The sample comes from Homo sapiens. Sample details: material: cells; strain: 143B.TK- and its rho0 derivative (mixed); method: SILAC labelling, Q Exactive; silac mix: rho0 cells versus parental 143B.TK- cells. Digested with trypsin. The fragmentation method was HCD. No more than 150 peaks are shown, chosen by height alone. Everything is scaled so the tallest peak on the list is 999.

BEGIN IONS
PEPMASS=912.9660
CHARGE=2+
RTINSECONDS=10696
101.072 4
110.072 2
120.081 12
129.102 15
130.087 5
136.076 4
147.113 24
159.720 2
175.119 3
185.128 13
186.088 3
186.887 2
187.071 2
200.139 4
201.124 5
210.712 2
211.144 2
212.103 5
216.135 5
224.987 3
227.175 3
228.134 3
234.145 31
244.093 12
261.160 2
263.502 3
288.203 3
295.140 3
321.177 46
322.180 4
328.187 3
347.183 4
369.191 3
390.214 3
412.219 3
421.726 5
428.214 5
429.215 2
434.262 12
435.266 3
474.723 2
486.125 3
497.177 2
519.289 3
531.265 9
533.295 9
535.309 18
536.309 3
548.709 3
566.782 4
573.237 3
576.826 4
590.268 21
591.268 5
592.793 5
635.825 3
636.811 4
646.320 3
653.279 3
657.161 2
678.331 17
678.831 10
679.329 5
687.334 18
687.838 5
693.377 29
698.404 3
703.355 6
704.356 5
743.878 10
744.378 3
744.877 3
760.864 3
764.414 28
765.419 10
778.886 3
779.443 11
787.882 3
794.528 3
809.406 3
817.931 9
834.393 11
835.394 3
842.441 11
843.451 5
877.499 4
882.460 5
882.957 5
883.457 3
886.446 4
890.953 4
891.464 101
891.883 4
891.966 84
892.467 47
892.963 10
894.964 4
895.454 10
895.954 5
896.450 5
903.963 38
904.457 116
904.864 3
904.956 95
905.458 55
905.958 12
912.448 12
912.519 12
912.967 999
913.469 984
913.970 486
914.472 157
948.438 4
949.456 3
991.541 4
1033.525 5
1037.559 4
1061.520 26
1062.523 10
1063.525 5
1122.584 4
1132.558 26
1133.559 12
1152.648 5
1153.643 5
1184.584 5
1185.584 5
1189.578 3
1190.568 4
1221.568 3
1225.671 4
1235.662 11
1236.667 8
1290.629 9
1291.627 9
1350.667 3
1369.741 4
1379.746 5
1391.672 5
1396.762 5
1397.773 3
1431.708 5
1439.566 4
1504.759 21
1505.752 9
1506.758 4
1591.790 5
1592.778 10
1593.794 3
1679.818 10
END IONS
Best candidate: (+43.01)-FRQDLMNIAGTTLSSK (99%)
Modified residues: carbamylation on the N-terminus | Molecular formula: C77H129N23O26S | Share of listed intensity explained: 86% | Order taken from the database: Q3-D4
Ions assigned:
101.072 imm. Q
120.081 imm. F
129.102 y(1)-H2O
130.087 y(1)-NH3
147.113 y(1)
185.128 internal-IA
200.139 internal-NI-CO
201.124 internal-LS
216.135 y(2)-H2O
228.134 internal-NI
234.145 y(2)
244.093 internal-QD
321.177 y(3)
322.180 y(3) 13C
347.183 b(2)
434.262 y(4)
435.266 y(4) 13C
531.265 b(8)++
535.309 y(5)
536.309 y(5) 13C
566.782 b(9)++
573.237 b(4)-NH3
590.268 b(4)
591.268 b(4) 13C
636.811 b(11)-H2O++
687.334 b(12)-H2O++
687.838 b(12)-H2O++ 13C
693.377 y(7)
703.355 b(5)
704.356 b(5) 13C
743.878 b(13)-H2O++
744.378 b(13)-H2O++ 13C
744.877 b(13)-H2O++ 13C2
764.414 y(8)
765.419 y(8) 13C
787.882 b(14)-NH3++
817.931 y(15)++
834.393 b(6)
835.394 b(6) 13C
877.499 y(9)
903.963 parent-H2O++
904.457 parent-NH3++
904.956 parent-NH3++ 13C
905.458 parent-NH3++ 13C2
905.958 parent-NH3++ 13C3
912.967 parent++
913.469 parent++ 13C
913.970 parent++ 13C2
914.472 parent++ 13C3
948.438 b(7)
991.541 y(10)
1033.525 a(8)
1061.520 b(8)
1062.523 b(8) 13C
1063.525 b(8) 13C2
1122.584 y(11)
1132.558 b(9)
1133.559 b(9) 13C
1189.578 b(10)
1235.662 y(12)
1236.667 y(12) 13C
1290.629 b(11)
1291.627 b(11) 13C
1391.672 b(12)
1504.759 b(13)
1505.752 b(13) 13C
1506.758 b(13) 13C2
1591.790 b(14)